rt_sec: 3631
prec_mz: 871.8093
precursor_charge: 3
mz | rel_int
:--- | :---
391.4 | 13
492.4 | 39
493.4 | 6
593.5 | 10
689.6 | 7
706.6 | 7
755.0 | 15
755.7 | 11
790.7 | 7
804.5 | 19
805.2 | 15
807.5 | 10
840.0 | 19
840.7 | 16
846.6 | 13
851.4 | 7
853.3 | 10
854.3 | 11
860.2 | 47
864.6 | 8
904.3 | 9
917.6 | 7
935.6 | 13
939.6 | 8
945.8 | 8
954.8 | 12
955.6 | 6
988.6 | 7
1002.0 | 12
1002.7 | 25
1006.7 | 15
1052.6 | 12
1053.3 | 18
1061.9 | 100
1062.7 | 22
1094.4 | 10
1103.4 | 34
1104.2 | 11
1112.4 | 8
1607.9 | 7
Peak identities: 391.4 -> y3 +PFK, 492.4 -> y4 +T, 593.5 -> y5 +T, 706.6 -> y6 +L, 807.5 -> y7 +T, 864.6 -> y8 +G, 935.6 -> y9 +A, 1006.7 -> y10 +A, 755.0 -> b15(2+), 1607.9 -> b16 +V, 804.5 -> b16(2+), 840.0 -> b17(2+) +A, 904.3 -> b19(2+) +AG, 954.8 -> b20(2+) +T, 1061.9 -> b22(2+) +LT, 1112.4 -> b23(2+) +T, 846.6 -> y8-H2O, 917.6 -> y9-H2O, 988.6 -> y10-H2O, 945.8 -> b20-H2O(2+), 1103.4 -> b23-H2O(2+), 493.4 -> y4 isotope
Possible identities: {"VGALLMVDMAHISGLVAAGTLTTPFK": "90%"}
Modifications: none
Chemical formula: C118H197N29O33S2
Calculated mass: 2612.4070 Da
Matched intensity: 60%
Bond coverage: 9 of 25
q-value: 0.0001
Stretches of unproven order: V1-L15, P24-K26

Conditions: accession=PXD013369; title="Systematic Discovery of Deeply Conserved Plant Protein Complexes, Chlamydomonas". The sample derives from Chlamydomonas reinhardtii. Sample conditions: run type: fraction series; material: whole cells; fraction: 50. Proteins were proteolysed with trypsin. Fragmentation mode: CID. Fragment m/z values are accurate only to about 0.5.